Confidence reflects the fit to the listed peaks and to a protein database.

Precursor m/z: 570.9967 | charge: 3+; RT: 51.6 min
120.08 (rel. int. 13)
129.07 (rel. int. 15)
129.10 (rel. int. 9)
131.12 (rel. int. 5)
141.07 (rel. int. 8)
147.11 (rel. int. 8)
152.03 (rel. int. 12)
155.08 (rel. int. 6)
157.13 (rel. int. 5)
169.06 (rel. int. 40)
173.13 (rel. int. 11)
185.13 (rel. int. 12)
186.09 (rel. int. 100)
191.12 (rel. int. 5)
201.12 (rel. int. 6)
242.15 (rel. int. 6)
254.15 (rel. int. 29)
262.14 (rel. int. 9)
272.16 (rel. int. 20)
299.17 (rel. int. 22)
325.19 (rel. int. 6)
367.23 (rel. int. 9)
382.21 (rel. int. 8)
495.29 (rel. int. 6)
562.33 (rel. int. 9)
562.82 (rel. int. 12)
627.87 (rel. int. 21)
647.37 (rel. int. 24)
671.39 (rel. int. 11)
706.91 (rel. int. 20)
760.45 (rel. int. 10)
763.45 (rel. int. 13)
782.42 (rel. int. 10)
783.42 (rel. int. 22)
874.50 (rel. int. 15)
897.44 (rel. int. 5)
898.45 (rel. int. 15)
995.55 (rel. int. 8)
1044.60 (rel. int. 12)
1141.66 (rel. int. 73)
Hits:
- GQLASLPGLNLGSLKDK (firm)
Precursor error: +0.4 ppm
Explained intensity: 80%
Residues the ladder does not order: G1-Q2, G8-L9, G12-K15
Assigned peaks:
m/z 129.10: y1-H2O
m/z 147.11: y1
m/z 155.08: int(PG)
m/z 157.13: int(LA-CO)
m/z 169.06: b2-NH3
m/z 173.13: int(SL-CO)
m/z 185.13: int(LA)
m/z 186.09: b2
m/z 201.12: int(SL)
m/z 242.15: int(QL)
m/z 254.15: int(LAS-H2O)
m/z 262.14: y2
m/z 272.16: int(LAS)
m/z 299.17: b3
m/z 382.21: int(PGLN)
m/z 495.29: int(PGLNL)
m/z 562.33: y11-H2O^2
m/z 562.82: y11-NH3^2
m/z 627.87: y12^2
m/z 647.37: y6
m/z 671.39: y13^2
m/z 706.91: y14^2
m/z 760.45: y7
m/z 763.45: y15^2
m/z 874.50: y8
m/z 1044.60: y10
m/z 1141.66: y11

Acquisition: Sample species: Homo sapiens. Fragmentation | HCD.